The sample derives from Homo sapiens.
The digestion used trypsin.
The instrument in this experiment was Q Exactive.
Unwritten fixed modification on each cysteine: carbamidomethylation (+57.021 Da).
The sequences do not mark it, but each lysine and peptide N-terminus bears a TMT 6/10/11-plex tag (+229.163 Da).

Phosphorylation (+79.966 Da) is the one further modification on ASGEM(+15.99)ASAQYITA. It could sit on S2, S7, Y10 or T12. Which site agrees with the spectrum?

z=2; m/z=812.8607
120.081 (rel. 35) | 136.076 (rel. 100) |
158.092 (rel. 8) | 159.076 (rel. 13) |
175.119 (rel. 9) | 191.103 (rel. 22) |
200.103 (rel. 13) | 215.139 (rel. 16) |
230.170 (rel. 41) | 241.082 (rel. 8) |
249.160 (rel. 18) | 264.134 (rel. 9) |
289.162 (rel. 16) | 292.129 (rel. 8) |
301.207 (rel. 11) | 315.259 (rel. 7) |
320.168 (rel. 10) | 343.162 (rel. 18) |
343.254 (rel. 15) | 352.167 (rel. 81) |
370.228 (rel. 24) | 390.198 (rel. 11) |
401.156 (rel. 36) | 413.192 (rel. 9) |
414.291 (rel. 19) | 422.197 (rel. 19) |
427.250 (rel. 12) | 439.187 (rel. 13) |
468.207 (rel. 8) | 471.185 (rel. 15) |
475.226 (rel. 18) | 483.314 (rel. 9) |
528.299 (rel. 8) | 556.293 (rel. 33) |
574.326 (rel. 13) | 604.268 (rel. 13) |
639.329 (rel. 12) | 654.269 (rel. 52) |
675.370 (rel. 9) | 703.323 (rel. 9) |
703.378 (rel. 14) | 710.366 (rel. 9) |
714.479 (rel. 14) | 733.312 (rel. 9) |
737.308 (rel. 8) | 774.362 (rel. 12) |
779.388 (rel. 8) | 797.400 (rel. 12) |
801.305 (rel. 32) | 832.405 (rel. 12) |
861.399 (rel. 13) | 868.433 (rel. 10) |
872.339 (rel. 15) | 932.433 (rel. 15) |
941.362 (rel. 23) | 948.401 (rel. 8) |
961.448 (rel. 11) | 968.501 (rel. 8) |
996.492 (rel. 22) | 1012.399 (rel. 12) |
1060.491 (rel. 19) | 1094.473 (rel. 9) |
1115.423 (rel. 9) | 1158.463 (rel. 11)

The site is S2, that is, AS(+79.97)GEM(+15.99)ASAQYITA. When tested against b(4) at 654.269, b(5) at 801.305 and b(6) at 872.339, the placement at S2 holds and the placement at S7 does not. Judged by b(4) at 654.269, b(5) at 801.305 and b(6) at 872.339, the fit is to S2 and not to Y10. For y(2) at 191.103, b(4) at 654.269 and b(5) at 801.305, S2 gives a match and placement on T12 gives none.

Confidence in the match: 99%
Labelled peaks: {"y(2) +TA": 191.103, "b(1) +A": 301.207, "b(2) +S(+79.97)": 468.207, "b(4) +GE": 654.269, "b(5) +M(+15.99)": 801.305, "b(6) +A": 872.339, "b(9) +SAQ": 1158.463, "b(2)-98": 370.228, "b(3)-98": 427.250, "b(4)-98": 556.293, "b(5)-98": 703.323, "b(5)-64": 737.308, "b(6)-98": 774.362, "b(7)-98": 861.399, "b(7)-18": 941.362, "b(8)-98": 932.433, "b(8)-18": 1012.399, "b(9)-98": 1060.491, "b(9)-64": 1094.473, "Y immonium": 136.076, "tag ion": 230.170}